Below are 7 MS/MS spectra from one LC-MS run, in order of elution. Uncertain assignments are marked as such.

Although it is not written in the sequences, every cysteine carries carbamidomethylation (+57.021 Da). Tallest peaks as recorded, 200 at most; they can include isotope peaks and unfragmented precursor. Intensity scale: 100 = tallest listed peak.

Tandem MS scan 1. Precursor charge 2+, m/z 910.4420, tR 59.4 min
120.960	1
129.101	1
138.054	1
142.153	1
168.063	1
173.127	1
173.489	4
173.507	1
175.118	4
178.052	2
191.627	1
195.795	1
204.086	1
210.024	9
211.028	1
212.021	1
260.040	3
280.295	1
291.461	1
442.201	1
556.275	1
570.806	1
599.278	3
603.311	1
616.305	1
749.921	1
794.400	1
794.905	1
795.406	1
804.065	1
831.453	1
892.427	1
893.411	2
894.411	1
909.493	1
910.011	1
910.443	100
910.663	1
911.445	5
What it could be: no peptide assigned

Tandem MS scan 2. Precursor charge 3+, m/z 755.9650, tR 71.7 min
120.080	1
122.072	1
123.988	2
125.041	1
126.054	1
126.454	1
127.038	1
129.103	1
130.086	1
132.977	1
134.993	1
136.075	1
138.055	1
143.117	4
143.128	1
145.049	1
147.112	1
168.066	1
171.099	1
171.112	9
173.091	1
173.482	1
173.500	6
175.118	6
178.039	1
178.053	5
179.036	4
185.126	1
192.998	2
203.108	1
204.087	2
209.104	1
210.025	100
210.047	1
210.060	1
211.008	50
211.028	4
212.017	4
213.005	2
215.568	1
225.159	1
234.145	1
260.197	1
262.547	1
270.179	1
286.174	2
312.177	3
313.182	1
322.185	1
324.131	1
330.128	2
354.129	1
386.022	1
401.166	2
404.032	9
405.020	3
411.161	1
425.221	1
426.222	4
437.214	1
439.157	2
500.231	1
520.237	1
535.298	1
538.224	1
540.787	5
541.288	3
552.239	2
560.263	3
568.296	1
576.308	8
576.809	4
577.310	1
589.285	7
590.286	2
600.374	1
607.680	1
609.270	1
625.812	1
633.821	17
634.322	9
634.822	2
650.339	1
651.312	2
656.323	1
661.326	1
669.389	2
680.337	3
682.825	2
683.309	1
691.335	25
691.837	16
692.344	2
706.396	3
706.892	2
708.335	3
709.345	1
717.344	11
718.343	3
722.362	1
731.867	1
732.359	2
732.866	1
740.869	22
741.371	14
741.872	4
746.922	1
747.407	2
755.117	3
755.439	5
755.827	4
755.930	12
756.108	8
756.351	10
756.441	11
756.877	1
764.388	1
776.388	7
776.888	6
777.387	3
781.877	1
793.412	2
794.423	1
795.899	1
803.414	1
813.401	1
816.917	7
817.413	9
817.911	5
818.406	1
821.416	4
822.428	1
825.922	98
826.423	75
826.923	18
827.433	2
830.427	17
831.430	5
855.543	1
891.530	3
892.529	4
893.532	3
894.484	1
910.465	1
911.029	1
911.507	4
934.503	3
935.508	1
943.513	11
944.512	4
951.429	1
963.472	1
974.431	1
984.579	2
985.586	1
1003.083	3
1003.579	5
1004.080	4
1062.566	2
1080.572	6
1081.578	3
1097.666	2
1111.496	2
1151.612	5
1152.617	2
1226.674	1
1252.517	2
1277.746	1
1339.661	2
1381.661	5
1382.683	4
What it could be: not identified
Seems to contain ions of: VGQEIEVRPGIVSK [z=2] - y1 147.112, y2 234.145, y6 600.374, b6 656.323, y8 855.543, y9 984.579, y10 1097.666

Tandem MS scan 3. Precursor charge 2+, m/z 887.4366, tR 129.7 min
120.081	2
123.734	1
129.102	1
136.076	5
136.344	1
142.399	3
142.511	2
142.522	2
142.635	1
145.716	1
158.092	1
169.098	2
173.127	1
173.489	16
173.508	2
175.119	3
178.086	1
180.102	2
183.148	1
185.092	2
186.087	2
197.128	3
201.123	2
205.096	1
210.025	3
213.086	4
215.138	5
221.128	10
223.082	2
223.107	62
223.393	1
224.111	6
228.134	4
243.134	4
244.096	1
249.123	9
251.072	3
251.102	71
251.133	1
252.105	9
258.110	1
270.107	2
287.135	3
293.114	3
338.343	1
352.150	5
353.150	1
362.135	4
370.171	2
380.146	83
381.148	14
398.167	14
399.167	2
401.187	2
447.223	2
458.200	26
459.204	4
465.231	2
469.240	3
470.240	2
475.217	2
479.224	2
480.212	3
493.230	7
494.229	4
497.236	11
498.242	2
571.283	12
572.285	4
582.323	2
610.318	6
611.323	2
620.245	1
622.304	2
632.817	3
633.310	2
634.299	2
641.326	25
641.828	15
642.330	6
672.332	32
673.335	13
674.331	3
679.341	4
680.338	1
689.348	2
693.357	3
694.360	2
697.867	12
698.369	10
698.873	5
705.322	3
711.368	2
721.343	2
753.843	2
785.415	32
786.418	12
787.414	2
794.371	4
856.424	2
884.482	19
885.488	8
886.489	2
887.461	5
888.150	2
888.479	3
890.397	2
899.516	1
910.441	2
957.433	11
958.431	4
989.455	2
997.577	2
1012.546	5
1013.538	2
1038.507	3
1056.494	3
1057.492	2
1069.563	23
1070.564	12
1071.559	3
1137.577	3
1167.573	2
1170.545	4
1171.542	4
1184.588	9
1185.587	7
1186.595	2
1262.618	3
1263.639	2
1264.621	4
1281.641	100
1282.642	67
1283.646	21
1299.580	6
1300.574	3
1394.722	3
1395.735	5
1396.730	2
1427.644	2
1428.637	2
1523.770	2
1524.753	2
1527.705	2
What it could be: unknown

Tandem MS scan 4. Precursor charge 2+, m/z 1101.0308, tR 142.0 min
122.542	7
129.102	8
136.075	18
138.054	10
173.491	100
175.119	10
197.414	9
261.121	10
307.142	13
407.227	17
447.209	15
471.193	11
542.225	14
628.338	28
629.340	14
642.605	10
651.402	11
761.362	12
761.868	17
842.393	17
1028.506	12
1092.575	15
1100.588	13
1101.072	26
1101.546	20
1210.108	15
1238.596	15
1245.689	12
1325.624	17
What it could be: unknown

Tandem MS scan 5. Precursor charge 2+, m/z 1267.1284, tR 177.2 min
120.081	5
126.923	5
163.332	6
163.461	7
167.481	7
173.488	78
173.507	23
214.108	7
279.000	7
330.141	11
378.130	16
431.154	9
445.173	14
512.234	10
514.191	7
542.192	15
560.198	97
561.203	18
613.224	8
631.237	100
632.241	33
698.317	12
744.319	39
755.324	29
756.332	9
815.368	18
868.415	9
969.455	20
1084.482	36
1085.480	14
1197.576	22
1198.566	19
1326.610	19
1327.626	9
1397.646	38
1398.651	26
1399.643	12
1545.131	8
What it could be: no peptide assigned

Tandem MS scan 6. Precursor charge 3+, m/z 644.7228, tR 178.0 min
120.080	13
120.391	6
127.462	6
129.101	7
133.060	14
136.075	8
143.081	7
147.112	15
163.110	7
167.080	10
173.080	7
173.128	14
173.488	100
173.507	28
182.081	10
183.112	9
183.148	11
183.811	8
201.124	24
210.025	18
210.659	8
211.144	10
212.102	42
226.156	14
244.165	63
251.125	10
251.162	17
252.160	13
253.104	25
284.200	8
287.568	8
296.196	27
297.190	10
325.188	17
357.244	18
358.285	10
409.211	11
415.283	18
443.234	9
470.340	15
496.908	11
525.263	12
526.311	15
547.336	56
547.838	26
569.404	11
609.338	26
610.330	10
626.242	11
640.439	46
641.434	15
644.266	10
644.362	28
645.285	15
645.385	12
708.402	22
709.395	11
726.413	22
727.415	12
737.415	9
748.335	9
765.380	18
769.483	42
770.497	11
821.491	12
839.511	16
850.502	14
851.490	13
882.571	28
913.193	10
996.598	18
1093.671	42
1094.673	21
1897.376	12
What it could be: unknown

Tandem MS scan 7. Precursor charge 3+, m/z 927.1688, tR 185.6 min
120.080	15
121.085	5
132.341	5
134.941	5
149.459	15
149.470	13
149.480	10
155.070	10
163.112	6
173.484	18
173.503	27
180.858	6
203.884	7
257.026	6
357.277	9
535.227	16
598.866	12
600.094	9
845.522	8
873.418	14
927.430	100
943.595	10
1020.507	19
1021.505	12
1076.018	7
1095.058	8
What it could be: none found

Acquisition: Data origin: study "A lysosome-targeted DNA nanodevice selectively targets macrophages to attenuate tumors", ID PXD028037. Biological source: Mus musculus. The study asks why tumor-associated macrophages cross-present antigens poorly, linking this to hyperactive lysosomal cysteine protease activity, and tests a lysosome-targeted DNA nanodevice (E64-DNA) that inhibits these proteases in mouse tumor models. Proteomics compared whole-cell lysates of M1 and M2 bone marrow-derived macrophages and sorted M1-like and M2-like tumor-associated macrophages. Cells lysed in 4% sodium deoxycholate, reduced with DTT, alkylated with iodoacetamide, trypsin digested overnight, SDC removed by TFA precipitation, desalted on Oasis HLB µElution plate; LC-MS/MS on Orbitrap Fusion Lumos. Enzymatic digestion was performed using trypsin. Which instrument and fragmentation? Orbitrap Fusion Lumos and HCD.